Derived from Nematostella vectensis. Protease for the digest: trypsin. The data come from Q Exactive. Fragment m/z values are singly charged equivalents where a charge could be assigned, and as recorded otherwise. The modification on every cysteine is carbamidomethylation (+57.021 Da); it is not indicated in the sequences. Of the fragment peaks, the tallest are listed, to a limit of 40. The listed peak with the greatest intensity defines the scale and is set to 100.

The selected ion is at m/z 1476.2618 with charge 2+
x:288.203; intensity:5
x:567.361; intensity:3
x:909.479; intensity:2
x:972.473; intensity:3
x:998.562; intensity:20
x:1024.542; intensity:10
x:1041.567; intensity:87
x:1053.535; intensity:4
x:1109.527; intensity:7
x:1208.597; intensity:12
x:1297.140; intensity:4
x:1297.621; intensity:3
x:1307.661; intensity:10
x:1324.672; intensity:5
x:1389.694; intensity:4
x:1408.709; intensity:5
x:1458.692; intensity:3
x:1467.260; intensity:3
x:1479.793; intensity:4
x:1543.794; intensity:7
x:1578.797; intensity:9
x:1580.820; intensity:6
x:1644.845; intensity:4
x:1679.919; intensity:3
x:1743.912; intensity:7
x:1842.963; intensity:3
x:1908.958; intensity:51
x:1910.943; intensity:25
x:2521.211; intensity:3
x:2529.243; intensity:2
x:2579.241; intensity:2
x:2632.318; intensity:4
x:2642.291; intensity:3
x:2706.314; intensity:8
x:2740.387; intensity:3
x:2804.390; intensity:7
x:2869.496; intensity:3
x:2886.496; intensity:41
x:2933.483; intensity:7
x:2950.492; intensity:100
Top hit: MVEVLAEEAHVVTPM[+15.9949]SEFAGQIHAIVK
Estimated confidence: 90%
Alternatives: nothing close
Formula: C131H211N33O40S2
Theoretical neutral mass: 2950.4933 Da
Matched intensity: 17%
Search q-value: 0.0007
Protein: Vitellogenin (NEMVEDRAFT_v1g205229, A7S177)
Measured neutral mass: 2950.509 Da
Order taken from the database: M1-A9, P14-I22, H23-A24, V26-K27
Assignments: 567.361: y5; 1543.794: y14; 1644.845: y15; 1743.912: y16; 1842.963: y17; 972.473: b9; 1109.527: b10; 1208.597: b11; 1307.661: b12; 1408.709: b13; 1297.140: b24++; 2706.314: b25; 1479.793: y14-CH4SO; 1679.919: y16-CH4SO; 2529.243: b24-CH4SO; 1467.260: p-H2O++